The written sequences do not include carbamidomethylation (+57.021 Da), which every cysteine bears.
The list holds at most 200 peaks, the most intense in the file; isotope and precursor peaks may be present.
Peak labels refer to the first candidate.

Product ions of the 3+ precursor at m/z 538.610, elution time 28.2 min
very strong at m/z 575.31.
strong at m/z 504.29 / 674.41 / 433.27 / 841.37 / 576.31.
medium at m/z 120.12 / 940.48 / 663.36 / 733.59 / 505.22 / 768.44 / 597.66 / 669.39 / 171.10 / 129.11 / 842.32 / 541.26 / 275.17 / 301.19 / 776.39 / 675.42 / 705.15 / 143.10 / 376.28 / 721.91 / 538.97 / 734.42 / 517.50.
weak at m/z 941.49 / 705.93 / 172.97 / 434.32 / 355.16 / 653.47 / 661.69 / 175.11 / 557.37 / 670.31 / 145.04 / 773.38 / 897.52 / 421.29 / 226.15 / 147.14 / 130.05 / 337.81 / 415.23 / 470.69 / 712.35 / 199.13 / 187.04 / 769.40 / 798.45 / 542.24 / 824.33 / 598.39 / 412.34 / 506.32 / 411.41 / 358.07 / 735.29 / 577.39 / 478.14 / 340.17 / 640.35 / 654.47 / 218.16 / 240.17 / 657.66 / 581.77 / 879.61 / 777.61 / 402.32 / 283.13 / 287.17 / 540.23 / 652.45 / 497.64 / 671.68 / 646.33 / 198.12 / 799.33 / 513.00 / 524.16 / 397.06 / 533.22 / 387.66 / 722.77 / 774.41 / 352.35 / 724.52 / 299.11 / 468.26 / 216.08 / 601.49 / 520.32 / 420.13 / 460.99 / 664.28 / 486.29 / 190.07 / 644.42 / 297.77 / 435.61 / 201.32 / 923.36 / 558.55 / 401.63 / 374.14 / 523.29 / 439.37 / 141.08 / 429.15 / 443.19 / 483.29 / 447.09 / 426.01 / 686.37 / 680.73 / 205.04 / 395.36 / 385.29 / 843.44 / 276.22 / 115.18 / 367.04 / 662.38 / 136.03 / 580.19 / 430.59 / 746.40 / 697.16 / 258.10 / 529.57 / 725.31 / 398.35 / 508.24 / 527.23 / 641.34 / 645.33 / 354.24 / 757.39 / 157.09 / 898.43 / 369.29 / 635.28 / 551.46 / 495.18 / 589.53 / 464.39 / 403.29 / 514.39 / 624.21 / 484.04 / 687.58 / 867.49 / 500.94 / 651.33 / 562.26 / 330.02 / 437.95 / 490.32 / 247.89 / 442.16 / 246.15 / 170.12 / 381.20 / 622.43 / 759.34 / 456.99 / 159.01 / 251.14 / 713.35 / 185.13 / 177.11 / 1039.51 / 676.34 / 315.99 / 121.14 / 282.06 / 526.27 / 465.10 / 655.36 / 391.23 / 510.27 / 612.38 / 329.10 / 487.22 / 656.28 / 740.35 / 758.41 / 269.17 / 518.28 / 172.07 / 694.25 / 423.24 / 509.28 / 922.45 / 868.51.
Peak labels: 129.11 y1-H2O; 147.14 y1; 172.97 b1; 218.16 y2; 275.17 y3; 301.19 b2; 376.28 y4; 433.27 y5; 434.32 y5 13C; 504.29 y6; 505.22 y6 13C; 526.27 b4; 575.31 y7; 576.31 y7 13C; 674.41 y8; 675.42 y8 13C; 841.37 b7; 842.32 b7 13C; 940.48 b8; 941.49 b8 13C; 1039.51 b9
Peptide: [Carbamyl]-EKPQEGEVVAAGTGAK (prob. 80%)

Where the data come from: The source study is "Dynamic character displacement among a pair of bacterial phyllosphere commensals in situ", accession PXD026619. Species listed for the study: Rhizobium sp. Leaf68 and Sphingomonas sp. Leaf257. The digest was prepared with trypsin. MS instrument: Orbitrap Fusion | fragmentation: HCD. MS2 resolution: low (0.5 m/z tolerance).